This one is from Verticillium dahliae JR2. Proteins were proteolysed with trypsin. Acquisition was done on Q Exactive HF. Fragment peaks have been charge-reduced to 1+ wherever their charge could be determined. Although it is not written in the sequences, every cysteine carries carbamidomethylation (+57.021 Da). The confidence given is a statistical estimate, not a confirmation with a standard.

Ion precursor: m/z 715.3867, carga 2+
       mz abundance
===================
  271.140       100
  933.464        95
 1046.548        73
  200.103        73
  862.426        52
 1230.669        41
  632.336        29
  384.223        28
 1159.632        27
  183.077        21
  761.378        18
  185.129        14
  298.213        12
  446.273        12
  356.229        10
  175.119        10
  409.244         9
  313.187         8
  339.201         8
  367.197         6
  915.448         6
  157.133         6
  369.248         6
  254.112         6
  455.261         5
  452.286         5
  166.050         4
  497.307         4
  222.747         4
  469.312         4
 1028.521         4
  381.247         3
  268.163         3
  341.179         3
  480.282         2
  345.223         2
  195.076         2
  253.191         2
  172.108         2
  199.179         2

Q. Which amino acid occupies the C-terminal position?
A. Arginine (R)

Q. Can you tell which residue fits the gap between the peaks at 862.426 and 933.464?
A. The peaks are 71.038 apart, matching alanine (A) with residue mass 71.037.

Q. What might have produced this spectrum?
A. AQALLATEGETGIR (firm, 99%)

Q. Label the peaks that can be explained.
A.
y1: 175.119
y3: 345.223
y4: 446.273
y6: 632.336
y7: 761.378
y8: 862.426
y9: 933.464
y10: 1046.548
y11: 1159.632
y12: 1230.669
b2: 200.103
b3: 271.140
b4: 384.223
b5: 497.307
y9-H2O: 915.448
b2-NH3: 183.077
b3-NH3: 254.112
b4-NH3: 367.197
b5-NH3: 480.282
a2: 172.108
a4: 356.229
a5: 469.312
internal-AL-CO: 157.133
internal-AL: 185.129
internal-ALL: 298.213
internal-QAL: 313.187
internal-ALLA: 369.248

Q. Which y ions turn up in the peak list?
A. y1, y3, y4, y6, y7, y8, y9, y10, y11 and y12.

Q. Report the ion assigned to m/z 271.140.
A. It is b3 at m/z 271.140: the first 3 residues (AQA), charge 1+.